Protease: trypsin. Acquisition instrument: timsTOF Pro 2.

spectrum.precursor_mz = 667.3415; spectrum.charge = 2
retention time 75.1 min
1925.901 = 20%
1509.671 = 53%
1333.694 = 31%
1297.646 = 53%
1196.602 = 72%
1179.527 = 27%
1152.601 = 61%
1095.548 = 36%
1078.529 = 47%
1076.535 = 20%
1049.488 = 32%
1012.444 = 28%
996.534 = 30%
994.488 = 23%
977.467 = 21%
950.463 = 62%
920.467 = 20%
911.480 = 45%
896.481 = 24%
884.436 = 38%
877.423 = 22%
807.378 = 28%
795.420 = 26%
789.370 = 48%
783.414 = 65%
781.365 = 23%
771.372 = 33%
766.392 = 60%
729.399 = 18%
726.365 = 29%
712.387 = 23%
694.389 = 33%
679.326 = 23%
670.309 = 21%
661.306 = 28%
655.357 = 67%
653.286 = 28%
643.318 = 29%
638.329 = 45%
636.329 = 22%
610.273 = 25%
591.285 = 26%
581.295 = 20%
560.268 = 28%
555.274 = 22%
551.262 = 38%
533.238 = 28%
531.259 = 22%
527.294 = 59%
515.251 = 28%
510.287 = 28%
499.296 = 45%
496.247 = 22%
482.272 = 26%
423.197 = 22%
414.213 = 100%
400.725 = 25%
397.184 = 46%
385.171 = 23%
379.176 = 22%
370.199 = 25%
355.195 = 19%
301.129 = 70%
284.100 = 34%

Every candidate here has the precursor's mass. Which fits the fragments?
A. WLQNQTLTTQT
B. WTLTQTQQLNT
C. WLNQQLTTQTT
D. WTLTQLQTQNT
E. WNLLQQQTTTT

Result: E, WNLLQQQTTTT. Match counts for b and y ions: 1 for A, 0 for B, 4 for C, 1 for D and 10 for E.

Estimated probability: 99%
Fragment ions: b2-NH3 = 284.10; b2 = 301.13; b3-NH3 = 397.18; b3 = 414.21; b4 = 527.29; y5 = 551.26; b5-NH3 = 638.33; b5 = 655.36; y6-H2O = 661.31; y6 = 679.33; b6-NH3 = 766.39; b6 = 783.41; y7-H2O = 789.37; y7 = 807.38; b7 = 911.48; y8 = 920.47; b9-H2O = 1095.55; b10-H2O = 1196.60